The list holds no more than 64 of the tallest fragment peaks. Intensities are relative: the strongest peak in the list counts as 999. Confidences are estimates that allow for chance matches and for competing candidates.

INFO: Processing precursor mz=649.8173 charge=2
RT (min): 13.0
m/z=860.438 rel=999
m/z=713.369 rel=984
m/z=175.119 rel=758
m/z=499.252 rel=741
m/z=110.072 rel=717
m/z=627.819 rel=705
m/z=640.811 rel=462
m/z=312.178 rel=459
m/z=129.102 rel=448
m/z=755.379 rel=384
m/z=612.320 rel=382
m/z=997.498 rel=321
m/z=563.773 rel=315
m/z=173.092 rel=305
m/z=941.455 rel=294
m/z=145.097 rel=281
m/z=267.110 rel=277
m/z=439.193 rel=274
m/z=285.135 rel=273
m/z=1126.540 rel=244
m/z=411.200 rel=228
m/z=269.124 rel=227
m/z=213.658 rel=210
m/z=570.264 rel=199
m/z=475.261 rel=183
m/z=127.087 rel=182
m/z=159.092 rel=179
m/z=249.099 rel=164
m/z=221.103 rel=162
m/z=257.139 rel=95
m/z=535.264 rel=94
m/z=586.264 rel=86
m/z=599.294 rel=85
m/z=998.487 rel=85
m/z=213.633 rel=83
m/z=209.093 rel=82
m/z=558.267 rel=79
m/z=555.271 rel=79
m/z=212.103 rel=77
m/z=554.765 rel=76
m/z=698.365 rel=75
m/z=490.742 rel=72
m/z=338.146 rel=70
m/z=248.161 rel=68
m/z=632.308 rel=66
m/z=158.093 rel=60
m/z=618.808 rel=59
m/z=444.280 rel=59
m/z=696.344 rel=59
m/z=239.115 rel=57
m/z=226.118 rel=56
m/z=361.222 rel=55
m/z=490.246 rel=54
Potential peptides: {"TAEHFTHNSVR": 0.99}
Elemental formula: C55H83N19O18 | Precursor mass error: +2.8 ppm | Matched intensity: 69% | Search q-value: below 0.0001 | Source protein: Serine/threonine-protein phosphatase (DPMN_027203, A0A9D4LSF6) | Organism: Dreissena polymorpha
Peak annotations:
m/z=860.438 rel=999 label=y7
m/z=713.369 rel=984 label=y6
m/z=175.119 rel=758 label=y1
m/z=499.252 rel=741 label=y8 2+
m/z=110.072 rel=717 label=H immonium
m/z=627.819 rel=705 label=none
m/z=640.811 rel=462 label=p-H2O 2+
m/z=312.178 rel=459 label=none
m/z=129.102 rel=448 label=none
m/z=755.379 rel=384 label=none
m/z=612.320 rel=382 label=y5
m/z=997.498 rel=321 label=y8
m/z=563.773 rel=315 label=y9 2+
m/z=173.092 rel=305 label=b2
m/z=941.455 rel=294 label=none
m/z=145.097 rel=281 label=a2
m/z=267.110 rel=277 label=EH internal
m/z=439.193 rel=274 label=b4
m/z=285.135 rel=273 label=HF internal
m/z=1126.540 rel=244 label=y9
m/z=411.200 rel=228 label=a4
m/z=269.124 rel=227 label=none
m/z=213.658 rel=210 label=none
m/z=570.264 rel=199 label=none
m/z=475.261 rel=183 label=y4
m/z=127.087 rel=182 label=none
m/z=159.092 rel=179 label=none
m/z=249.099 rel=164 label=EH-H2O internal
m/z=221.103 rel=162 label=TH-H2O internal
m/z=257.139 rel=95 label=HF-CO internal
m/z=535.264 rel=94 label=none
m/z=586.264 rel=86 label=b5
m/z=599.294 rel=85 label=y10 2+
m/z=998.487 rel=85 label=none
m/z=213.633 rel=83 label=none
m/z=209.093 rel=82 label=none
m/z=558.267 rel=79 label=a5
m/z=555.271 rel=79 label=y9-H2O 2+ M+1
m/z=212.103 rel=77 label=none
m/z=554.765 rel=76 label=y9-H2O 2+
m/z=698.365 rel=75 label=none
m/z=490.742 rel=72 label=y8-NH3 2+
m/z=338.146 rel=70 label=AEH internal
m/z=248.161 rel=68 label=none
m/z=632.308 rel=66 label=none
m/z=158.093 rel=60 label=y1-NH3
m/z=618.808 rel=59 label=none
m/z=444.280 rel=59 label=none
m/z=696.344 rel=59 label=y6-NH3
m/z=239.115 rel=57 label=TH internal
m/z=226.118 rel=56 label=none
m/z=361.222 rel=55 label=y3
m/z=490.246 rel=54 label=y8-H2O 2+

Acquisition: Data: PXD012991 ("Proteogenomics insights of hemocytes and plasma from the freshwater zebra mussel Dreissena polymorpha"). The sample was sourced from Dreissena polymorpha. Enzyme: trypsin. The spectra were recorded on Q Exactive.